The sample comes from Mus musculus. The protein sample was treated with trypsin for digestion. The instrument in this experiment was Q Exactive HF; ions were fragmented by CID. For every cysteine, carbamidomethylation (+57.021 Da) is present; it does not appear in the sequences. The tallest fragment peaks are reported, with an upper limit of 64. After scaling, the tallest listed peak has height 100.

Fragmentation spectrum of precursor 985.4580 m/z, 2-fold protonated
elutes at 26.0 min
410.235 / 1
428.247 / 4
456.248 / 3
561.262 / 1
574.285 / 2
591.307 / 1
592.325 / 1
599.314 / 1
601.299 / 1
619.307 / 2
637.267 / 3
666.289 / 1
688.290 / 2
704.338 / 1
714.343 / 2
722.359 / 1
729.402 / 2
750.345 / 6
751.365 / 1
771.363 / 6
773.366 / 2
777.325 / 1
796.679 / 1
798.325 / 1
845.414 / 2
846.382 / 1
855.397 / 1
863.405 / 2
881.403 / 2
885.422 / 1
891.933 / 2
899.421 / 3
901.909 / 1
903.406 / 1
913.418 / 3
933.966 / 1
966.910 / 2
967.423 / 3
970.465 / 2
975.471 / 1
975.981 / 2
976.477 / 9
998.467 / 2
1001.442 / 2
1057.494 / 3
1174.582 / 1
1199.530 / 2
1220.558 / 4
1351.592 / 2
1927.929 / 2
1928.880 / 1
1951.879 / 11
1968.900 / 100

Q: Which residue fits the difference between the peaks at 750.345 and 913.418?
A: Delta = 163.073; match: tyrosine (Y) (residue mass 163.063).

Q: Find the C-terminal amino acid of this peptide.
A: It is lysine (K).

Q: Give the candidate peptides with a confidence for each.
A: LGGLDYMYSAQGN[+0.9840]GGGPPSK (confidence 98%)

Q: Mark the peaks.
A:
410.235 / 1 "y4-H2O"
428.247 / 4 "y4"
456.248 / 3 "b5"
561.262 / 1 "n/a"
574.285 / 2 "n/a"
591.307 / 1 "n/a"
592.325 / 1 "n/a"
599.314 / 1 "y7"
601.299 / 1 "b6-H2O"
619.307 / 2 "b6"
637.267 / 3 "n/a"
666.289 / 1 "n/a"
688.290 / 2 "n/a"
704.338 / 1 "n/a"
714.343 / 2 "y8"
722.359 / 1 "a7"
729.402 / 2 "n/a"
750.345 / 6 "b7"
751.365 / 1 "n/a"
771.363 / 6 "y9"
773.366 / 2 "n/a"
777.325 / 1 "n/a"
796.679 / 1 "n/a"
798.325 / 1 "n/a"
845.414 / 2 "n/a"
846.382 / 1 "n/a"
855.397 / 1 "n/a"
863.405 / 2 "n/a"
881.403 / 2 "y10-H2O"
885.422 / 1 "a8"
891.933 / 2 "n/a"
899.421 / 3 "y10"
901.909 / 1 "n/a"
903.406 / 1 "n/a"
913.418 / 3 "b8"
933.966 / 1 "n/a"
966.910 / 2 "n/a"
967.423 / 3 "n/a"
970.465 / 2 "y11"
975.471 / 1 "n/a"
975.981 / 2 "n/a"
976.477 / 9 "n/a"
998.467 / 2 "n/a"
1001.442 / 2 "n/a"
1057.494 / 3 "y12"
1174.582 / 1 "n/a"
1199.530 / 2 "b11"
1220.558 / 4 "y13"
1351.592 / 2 "y14"
1927.929 / 2 "n/a"
1928.880 / 1 "n/a"
1951.879 / 11 "n/a"
1968.900 / 100 "n/a"

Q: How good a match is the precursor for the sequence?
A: The calculated m/z comes out at 985.4516, for an error of +6.4 ppm.